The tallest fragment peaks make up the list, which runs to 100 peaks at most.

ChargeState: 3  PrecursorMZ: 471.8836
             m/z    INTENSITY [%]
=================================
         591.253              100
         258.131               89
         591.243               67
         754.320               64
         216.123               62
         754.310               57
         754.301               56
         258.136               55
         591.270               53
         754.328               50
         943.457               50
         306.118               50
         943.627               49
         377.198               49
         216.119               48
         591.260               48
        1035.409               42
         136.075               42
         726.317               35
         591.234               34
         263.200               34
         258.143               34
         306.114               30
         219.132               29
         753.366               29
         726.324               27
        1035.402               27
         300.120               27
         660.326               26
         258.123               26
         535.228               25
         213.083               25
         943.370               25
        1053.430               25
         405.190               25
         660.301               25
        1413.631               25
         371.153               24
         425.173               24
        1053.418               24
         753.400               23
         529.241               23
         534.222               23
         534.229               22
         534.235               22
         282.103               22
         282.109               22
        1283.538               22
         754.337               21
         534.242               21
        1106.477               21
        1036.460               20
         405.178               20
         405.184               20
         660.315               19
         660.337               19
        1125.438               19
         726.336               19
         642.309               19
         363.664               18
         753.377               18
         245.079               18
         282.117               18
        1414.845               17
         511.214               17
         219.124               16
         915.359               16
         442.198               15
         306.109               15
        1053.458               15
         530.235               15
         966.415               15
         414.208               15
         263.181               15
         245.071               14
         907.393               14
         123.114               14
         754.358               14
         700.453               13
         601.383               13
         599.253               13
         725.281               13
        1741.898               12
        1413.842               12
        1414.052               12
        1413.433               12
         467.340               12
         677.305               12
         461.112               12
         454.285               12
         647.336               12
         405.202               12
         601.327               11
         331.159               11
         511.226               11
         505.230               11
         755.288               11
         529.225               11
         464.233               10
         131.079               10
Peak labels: 219.132: y2 +SL, 660.315: y7, 306.118: b3 +[-17.0265]-QGH, 405.190: b4 +V, 534.229: b5 +E, 591.253: b6 +G, 754.320: b7 +Y, 966.415: b9 +PD, 1053.430: b10 +S, 642.309: y7-H2O, 1035.409: b10-H2O, 1106.477: b11-H2O, 377.198: a4, 726.324: a7, 1413.631: prec, 136.075: immonium Y
Best hit: [-17.0265]-QGHVEGYPDSAASL
Estimated confidence: secure
Could also be: n/a
Molecular formula: C61H88N16O23
Calculated monoisotopic mass: 1412.6208 Da
Precursor mass error: +5.8 ppm
Explained intensity: 22%
Cleavages seen: 8 of 13
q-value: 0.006
Protein match: Disintegrin and metalloproteinase domain-containing protein 8 (ADAM8, P78325)
Observed mass: 1412.629 Da
Stretches of unproven order: Q1-H3, P8-D9, S13-L14

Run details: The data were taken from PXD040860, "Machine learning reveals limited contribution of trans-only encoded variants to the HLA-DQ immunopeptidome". Source species: Homo sapiens. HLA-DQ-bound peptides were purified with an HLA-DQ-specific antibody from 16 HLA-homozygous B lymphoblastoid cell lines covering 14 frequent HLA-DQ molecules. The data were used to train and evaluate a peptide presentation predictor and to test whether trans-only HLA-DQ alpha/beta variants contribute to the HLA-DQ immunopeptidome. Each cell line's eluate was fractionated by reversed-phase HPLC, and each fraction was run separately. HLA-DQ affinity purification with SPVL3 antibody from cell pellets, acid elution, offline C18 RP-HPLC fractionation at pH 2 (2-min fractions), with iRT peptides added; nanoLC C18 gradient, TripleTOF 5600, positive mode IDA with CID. Conditions of this sample: run type: fraction series; strain: IHW09061; material: HLA-homozygous B lymphoblastoid cells; medium: RPMI with 15% fetal bovine serum and sodium pyruvate; extract: HLA-DQ-bound peptides (SPVL3 antibody affinity eluate); fraction: RP-HPLC fraction 20. Measurement was carried out with no protease digestion. The instrument was TripleTOF 5600.